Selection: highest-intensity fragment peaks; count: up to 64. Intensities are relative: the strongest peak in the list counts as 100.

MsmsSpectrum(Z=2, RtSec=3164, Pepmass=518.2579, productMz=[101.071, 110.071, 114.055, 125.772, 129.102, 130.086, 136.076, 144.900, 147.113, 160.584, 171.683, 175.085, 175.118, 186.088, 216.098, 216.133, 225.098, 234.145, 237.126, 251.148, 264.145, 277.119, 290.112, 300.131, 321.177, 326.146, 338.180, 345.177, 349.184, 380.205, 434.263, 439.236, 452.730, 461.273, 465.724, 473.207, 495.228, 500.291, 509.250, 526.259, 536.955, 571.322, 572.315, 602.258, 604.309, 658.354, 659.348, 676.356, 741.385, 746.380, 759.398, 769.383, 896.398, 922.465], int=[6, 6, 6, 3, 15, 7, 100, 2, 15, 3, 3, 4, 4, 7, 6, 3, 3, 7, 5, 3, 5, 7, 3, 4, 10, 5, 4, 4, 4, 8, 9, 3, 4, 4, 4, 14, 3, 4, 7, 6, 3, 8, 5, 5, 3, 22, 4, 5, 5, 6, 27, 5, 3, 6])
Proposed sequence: [+42.0106]-AYTSHLSSK
How sure: very high
Runners-up: nothing close
Modifications: acetylation on the N-terminus
Precursor mass error: -2.0 ppm
Intensity explained: 69%
Backbone bonds with an ion: 8 of 8
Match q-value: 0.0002
Protein match: Cytochrome b-c1 complex subunit 10, mitochondrial (QCR10, P37299)
Organism: Saccharomyces cerevisiae
Order not fixed by the main ion series: none
Annotation:
| m/z | ion |
|---|---|
| 136.076 | Imm-Y |
| 759.398 | y7 |
| 658.354 | y6 |
| 129.102 | y1-H2O |
| 147.113 | y1 |
| 321.177 | y3 |
| 434.263 | y4 |
| 571.322 | y5 |
| 380.205 | y7++ |
| 234.145 | y2 |
| 130.086 | y1-NH3 |
| 509.250 | p-H2O++ |
| 277.119 | b2 |
| 922.465 | y8 |
| 110.071 | Imm-H |
| 114.055 | b1 |
| 741.385 | y7-H2O |
| 326.146 | int TSH |
| 602.258 | b5 |
| 338.180 | int SHL |
| 452.730 | y8-H2O++ |
| 225.098 | int SH |
| 251.148 | int HL |
| 216.133 | y2-H2O |

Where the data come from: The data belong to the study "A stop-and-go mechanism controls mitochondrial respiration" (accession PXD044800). Sample origin: Saccharomyces cerevisiae. Sample details: material: mitochondria. Digestion: trypsin. Measured on Orbitrap Exploris 480.